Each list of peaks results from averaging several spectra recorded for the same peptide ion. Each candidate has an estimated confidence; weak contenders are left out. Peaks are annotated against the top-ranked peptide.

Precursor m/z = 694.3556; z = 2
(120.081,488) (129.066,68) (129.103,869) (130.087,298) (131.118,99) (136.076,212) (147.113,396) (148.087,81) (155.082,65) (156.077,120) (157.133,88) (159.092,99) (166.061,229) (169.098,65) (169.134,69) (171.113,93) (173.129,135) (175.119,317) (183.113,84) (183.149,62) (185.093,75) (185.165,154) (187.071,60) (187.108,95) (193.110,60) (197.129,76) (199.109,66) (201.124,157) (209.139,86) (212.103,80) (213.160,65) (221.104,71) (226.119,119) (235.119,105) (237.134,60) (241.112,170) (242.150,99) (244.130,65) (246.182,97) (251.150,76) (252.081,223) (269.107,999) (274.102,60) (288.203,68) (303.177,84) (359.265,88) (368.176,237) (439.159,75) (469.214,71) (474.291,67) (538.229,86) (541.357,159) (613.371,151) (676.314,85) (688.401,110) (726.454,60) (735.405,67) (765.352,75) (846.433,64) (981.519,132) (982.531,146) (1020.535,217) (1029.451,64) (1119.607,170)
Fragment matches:
  147.113 y1
  246.182 y2
  359.265 y3
  474.291 y4
  735.405 y6
  1020.535 y9
  1119.607 y10
  269.107 b2
  368.176 b3
  1029.451 b9
  129.103 y1-H2O
  130.087 y1-NH3
  241.112 a2
  120.081 imm(F)
Proposed peptide: MHVGLDNFDLVK
Confidence: 99%
Modified residues: none; Bonds covered: 7 of 11; From protein: Malate:quinone oxidoreductase (mqo, P33940); Protein's organism: Escherichia coli

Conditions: The sample was sourced from Escherichia coli. Spectra were acquired by HCD fragmentation.